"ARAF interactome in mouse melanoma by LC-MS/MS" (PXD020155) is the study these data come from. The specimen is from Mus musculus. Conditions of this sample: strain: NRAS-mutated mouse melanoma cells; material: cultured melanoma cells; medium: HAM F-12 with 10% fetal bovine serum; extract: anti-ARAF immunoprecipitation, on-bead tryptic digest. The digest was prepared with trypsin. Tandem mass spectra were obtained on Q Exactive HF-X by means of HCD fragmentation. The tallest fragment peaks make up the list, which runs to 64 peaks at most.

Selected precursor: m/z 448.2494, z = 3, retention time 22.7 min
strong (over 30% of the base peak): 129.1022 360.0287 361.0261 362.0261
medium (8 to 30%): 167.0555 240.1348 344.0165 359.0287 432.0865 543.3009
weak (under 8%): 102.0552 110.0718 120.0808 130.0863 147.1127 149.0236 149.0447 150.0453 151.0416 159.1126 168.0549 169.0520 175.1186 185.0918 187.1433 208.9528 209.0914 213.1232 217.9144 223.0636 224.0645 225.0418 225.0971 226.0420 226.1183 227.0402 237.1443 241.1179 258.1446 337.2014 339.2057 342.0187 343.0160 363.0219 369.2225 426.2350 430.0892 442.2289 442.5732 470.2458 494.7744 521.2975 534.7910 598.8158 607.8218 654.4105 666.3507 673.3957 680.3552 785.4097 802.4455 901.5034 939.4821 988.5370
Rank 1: KEPSVEERLQK (confidence 99%)
Molecular formula: C57H99N17O20; Calculated monoisotopic mass: 1341.7252 Da; Precursor error: +0.8 ppm; Neutral mass: 1341.726 Da; Order not fixed by the main ion series: E7-L9
Fragment assignments: y1 147.1127; y5 673.3957; y5++ 337.2014; y6 802.4455; y7 901.5034; y8 988.5370; y8++ 494.7744; y9++ 543.3009; y10++ 607.8218; b2 258.1446; b4 442.2289; b9++ 534.7910; b10++ 598.8158; y1-H2O 129.1022; y1-NH3 130.0863; y6-NH3 785.4097; b2-H2O 240.1348; b2-NH3 241.1179; precursor-NH3+++ 442.5732; Imm-E 102.0552